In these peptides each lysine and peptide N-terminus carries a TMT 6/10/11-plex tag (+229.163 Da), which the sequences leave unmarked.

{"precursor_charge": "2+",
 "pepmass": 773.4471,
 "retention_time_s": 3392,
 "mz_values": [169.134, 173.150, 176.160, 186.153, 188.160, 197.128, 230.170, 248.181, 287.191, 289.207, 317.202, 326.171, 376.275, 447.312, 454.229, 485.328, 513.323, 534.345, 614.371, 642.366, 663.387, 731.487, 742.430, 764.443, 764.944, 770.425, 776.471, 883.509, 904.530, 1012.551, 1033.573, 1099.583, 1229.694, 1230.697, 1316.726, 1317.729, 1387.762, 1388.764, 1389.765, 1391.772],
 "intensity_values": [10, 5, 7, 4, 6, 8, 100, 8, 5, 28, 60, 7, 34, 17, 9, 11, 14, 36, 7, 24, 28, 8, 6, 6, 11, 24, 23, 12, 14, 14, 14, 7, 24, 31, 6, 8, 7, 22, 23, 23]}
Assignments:
ion	m/z
internal PV-CO	169.134
internal PV	197.128
intact tag	230.170
a1	289.207
b1	317.202
internal PVE	326.171
y1	376.275
y2	447.312
internal PVEQ	454.229
a3	485.328
b3	513.323
y3	534.345
a4	614.371
b4	642.366
y4	663.387
a5	742.430
p-H2O²⁺	764.443
b5	770.425
y5	776.471
b6	883.509
y6	904.530
b7	1012.551
y7	1033.573
b8	1099.583
y9	1229.694
y9 iso1	1230.697
What it could be:
1) SPVEQLESAK | 99%
Matched intensity: 80%
Cleavages seen: 8 of 9
Residues the ladder does not order: P2-V3

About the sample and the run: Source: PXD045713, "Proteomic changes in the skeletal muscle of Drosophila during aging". Material from Drosophila melanogaster was analysed. Sample conditions: run type: fraction series; strain: w1118; material: thorax (skeletal muscle), male; mixed conditions: age 1 week and 8 weeks; fraction: 12. Protease used: trypsin. Tandem mass spectra were obtained on Orbitrap Fusion by means of HCD fragmentation.